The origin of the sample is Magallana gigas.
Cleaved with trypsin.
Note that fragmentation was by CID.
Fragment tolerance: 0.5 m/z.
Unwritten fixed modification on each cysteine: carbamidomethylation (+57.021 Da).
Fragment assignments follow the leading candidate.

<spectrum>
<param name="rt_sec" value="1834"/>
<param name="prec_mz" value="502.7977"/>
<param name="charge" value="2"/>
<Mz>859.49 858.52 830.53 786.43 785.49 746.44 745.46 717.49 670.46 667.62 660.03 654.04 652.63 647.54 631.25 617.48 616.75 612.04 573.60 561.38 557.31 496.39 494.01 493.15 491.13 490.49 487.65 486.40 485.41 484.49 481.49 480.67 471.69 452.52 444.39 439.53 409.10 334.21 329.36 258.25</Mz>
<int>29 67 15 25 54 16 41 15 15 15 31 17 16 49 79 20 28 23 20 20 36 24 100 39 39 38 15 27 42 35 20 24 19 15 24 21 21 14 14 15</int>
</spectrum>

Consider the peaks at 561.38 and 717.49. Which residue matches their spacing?
The gap comes to 156.11. The residue that fits is arginine (R), residue mass 156.10.

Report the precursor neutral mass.
1003.581 Da, the result of (m/z minus 1.00728) times 2.

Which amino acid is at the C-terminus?
Lysine, i.e. K.

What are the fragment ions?
y5: 561.38
y6 +R: 717.49
y7^2 +V: 409.10
y8^2 +S: 452.52
b4: 444.39
b7 +PGF: 745.46
b8 +I: 858.52
precursor-18^2: 494.01
b7+i: 746.44
b8+i: 859.49

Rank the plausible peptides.
TSVRPGFIK (99%)

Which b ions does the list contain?
b4, b7 and b8.

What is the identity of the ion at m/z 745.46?
Peak at m/z 745.46, assigned b7: the first 7 residues (TSVRPGF), charge 1+.

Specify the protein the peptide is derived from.
HSac2 domain-containing protein (CGI_10014127, K1PH90), residues 70 to 78.

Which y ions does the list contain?
y5, y6, y7 and y8.